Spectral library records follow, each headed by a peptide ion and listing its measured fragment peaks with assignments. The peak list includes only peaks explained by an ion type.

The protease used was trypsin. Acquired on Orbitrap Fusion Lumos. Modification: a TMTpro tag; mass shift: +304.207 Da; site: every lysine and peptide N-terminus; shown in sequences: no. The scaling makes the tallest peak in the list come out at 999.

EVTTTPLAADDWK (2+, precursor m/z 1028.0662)
305.2132 / 192 <tag ion>
406.2602 / 126 <a1>
434.2562 / 900 <b1>
451.3193 / 561 <y1>
468.2449 / 69 <int PLAAD>
505.3301 / 117 <a2>
533.3247 / 654 <b2>
583.2722 / 70 <int PLAADD>
634.3723 / 388 <b3>
637.3983 / 999 <y2>
717.4106 / 174 <b4-H2O>
735.4200 / 449 <b4>
752.4250 / 510 <y3>
808.4705 / 126 <a5>
818.4589 / 375 <b5-H2O>
836.4670 / 729 <b5>
867.4548 / 230 <y4>
938.4863 / 316 <y5>
1009.5338 / 205 <y6>
1010.5310 / 234 <y6 13C>
1019.5523 / 243 <parent-NH3++>
1046.6012 / 120 <b7>
1047.6057 / 139 <b7 13C>
1117.6423 / 155 <b8>
1219.6617 / 624 <y8>
1220.6661 / 777 <y8 13C>
1303.7025 / 73 <b10>
1320.7094 / 141 <y9>
1321.7079 / 159 <y9 13C>
1421.7617 / 62 <y10>
1522.8014 / 123 <y11>
1621.8750 / 91 <y12>
Estimated confidence: high, 99%

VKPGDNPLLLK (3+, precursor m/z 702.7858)
305.2150 / 345 <tag ion>
376.2862 / 127 <a1>
404.2813 / 280 <b1>
418.7971 / 297 <b2++>
451.3183 / 999 <y1>
553.3455 / 354 <b5++>
564.4056 / 810 <y2>
610.3673 / 603 <b6++>
658.8979 / 198 <b7++>
677.4893 / 516 <y3>
715.4355 / 541 <b8++>
771.9798 / 276 <b9++>
790.5730 / 245 <y4>
836.5909 / 174 <b2>
887.6252 / 195 <y5>
1001.6649 / 236 <y6>
1270.7803 / 174 <y9>
Estimated confidence: high, 99%

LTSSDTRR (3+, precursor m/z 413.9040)
112.0869 / 74 <imm R-NH3>
175.1190 / 310 <y1>
208.1239 / 57 <y3-NH3++>
216.6375 / 999 <y3++>
258.1561 / 36 <int TR>
305.2145 / 130 <tag ion>
314.1942 / 38 <y2-NH3>
317.6671 / 49 <y5++>
331.2206 / 21 <y2>
361.1833 / 26 <y6++>
390.3035 / 97 <a1>
407.9011 / 105 <parent-H2O+++>
411.7069 / 94 <y7++>
418.2987 / 386 <b1>
432.2680 / 140 <y3>
501.3357 / 86 <b2-H2O>
519.3460 / 105 <b2>
530.2679 / 115 <y4-NH3>
606.3733 / 57 <b3>
617.3007 / 139 <y5-NH3>
634.3247 / 26 <y5>
703.3484 / 50 <y6-H2O>
704.3324 / 191 <y6-NH3>
721.3576 / 57 <y6>
804.3935 / 67 <y7-H2O>
805.3803 / 286 <y7-NH3>
808.4378 / 252 <b5>
822.4077 / 119 <y7>
Estimated confidence: high, 99%

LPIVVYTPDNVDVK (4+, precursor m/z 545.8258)
136.0756 / 186 <imm Y>
183.1493 / 110 <int PI-CO>
211.1440 / 103 <int PI>
213.0869 / 192 <int PD>
230.0780 / 63 <int DN>
265.1183 / 115 <int YT>
305.2142 / 65 <tag ion>
327.1294 / 576 <int PDN>
364.1856 / 60 <int VYT>
418.2982 / 476 <b1>
426.1995 / 124 <int PDNV>
451.3201 / 999 <y1>
541.2272 / 240 <int PDNVD>
550.3887 / 439 <y2>
628.4357 / 598 <b3>
647.4052 / 57 <y3-H2O>
665.4152 / 916 <y3>
727.5040 / 764 <b4>
764.4833 / 97 <y4>
826.5721 / 269 <b5>
878.5332 / 94 <y5>
993.5613 / 116 <y6>
Estimated confidence: high, 99%

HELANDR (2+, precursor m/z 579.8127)
175.1188 / 999 <y1>
273.1187 / 120 <y2-NH3>
290.1477 / 95 <y2>
305.2144 / 122 <tag ion>
378.2212 / 115 <b4++>
387.1617 / 206 <y3-NH3>
404.1887 / 51 <y3>
414.2787 / 194 <a1>
442.2724 / 326 <b1>
475.2253 / 171 <y4>
492.7585 / 77 <b6++>
543.3222 / 103 <a2>
570.8095 / 152 <parent-H2O++>
571.3163 / 549 <b2>
588.3092 / 626 <y5>
684.4012 / 324 <b3>
717.3505 / 294 <y6>
755.4409 / 133 <b4>
869.4814 / 81 <b5>
984.4949 / 551 <b6>
Estimated confidence: high, 99%